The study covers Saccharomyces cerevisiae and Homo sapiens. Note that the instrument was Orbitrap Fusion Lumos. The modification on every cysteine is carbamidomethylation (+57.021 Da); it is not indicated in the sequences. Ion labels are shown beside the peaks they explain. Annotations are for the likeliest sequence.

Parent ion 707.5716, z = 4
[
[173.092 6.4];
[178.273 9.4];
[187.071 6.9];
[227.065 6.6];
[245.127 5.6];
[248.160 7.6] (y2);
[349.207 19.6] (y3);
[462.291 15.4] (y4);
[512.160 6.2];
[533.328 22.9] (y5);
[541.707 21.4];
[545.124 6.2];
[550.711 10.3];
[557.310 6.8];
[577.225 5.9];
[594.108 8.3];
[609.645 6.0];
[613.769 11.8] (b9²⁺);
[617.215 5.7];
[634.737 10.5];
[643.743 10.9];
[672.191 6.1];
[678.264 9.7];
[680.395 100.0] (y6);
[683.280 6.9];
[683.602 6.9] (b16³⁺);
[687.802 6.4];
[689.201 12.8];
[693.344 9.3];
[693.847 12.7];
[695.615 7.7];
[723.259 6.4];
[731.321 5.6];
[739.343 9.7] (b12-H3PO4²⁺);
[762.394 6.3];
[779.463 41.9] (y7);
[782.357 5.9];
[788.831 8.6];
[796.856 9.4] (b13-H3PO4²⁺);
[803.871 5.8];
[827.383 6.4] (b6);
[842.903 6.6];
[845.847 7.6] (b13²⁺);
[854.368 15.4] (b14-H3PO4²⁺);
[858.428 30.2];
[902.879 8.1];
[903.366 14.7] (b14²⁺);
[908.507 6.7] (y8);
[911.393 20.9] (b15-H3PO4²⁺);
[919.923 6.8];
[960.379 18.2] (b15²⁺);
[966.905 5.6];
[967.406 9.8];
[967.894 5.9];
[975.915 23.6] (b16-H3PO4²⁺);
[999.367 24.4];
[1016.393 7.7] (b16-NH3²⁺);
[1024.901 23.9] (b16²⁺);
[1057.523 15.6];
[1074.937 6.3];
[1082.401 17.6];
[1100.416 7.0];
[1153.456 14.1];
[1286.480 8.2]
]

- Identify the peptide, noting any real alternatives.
  RKS[Phospho]IFDFHDFSDDDNEVFAITTK [0.85]; or RKSIFDFHDFS[Phospho]DDDNEVFAITTK [0.15]

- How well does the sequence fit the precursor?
  The error is +1.2 ppm relative to the theoretical m/z of 707.5707.